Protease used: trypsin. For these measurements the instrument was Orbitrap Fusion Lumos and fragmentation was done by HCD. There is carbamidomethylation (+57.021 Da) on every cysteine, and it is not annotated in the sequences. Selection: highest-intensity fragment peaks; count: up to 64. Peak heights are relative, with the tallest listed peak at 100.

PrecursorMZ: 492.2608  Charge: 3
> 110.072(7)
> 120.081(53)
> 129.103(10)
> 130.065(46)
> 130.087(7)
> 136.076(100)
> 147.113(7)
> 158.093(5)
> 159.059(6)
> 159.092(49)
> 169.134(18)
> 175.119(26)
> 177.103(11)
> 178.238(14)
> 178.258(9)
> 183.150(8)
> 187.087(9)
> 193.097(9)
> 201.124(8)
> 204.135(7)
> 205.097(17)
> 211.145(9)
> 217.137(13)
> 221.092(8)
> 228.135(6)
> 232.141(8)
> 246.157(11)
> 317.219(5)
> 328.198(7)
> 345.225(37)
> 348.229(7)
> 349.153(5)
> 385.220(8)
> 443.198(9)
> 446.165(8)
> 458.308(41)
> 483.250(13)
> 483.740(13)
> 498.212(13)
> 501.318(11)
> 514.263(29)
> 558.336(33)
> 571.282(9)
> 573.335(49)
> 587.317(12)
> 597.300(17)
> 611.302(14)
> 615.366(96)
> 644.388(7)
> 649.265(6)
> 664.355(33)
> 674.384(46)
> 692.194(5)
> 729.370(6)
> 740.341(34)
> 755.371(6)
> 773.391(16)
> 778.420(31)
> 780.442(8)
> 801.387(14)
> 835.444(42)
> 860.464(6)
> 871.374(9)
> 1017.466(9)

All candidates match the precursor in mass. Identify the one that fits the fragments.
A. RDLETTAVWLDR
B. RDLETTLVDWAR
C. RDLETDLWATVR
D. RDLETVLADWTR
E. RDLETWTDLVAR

Answer: E
The b and y ions that match come to 4 for A, 5 for B, 4 for C, 4 for D and 11 for E.

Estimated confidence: 0.99
Assignments:
* 158.093 = y1-NH3
* 159.092 = imm. W
* 175.119 = y1
* 246.157 = y2
* 328.198 = y3-NH3
* 345.225 = y3
* 385.220 = b3
* 458.308 = y4
* 514.263 = b4
* 573.335 = y5
* 597.300 = b5-H2O
* 674.384 = y6
* 773.391 = a6
* 801.387 = b6
* 860.464 = y7
* 1017.466 = b8